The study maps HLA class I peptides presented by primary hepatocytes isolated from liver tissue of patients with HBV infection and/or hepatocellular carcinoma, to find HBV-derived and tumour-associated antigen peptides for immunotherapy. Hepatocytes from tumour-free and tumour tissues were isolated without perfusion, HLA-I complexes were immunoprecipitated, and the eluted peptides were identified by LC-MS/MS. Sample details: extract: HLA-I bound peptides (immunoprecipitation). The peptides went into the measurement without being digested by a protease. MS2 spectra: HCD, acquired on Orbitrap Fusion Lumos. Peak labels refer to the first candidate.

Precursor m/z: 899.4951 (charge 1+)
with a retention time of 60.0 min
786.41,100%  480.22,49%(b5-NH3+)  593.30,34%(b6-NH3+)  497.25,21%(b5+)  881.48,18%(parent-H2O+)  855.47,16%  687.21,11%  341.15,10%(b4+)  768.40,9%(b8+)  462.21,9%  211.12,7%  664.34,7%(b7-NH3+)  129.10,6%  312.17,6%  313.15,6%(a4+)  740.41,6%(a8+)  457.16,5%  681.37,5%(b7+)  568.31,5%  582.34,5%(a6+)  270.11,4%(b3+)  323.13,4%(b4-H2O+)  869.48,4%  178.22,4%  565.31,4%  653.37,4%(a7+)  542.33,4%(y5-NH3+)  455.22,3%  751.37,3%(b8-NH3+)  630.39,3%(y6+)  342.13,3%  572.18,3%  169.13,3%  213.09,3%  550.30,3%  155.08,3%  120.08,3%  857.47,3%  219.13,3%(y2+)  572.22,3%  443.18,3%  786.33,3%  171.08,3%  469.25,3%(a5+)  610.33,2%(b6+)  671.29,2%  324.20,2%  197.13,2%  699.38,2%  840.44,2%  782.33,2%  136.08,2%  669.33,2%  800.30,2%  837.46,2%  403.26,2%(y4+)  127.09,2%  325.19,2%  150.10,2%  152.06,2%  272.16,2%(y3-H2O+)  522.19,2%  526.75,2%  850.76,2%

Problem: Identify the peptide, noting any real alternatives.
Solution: (pyro)-QGTARLASL
P(correct): 99%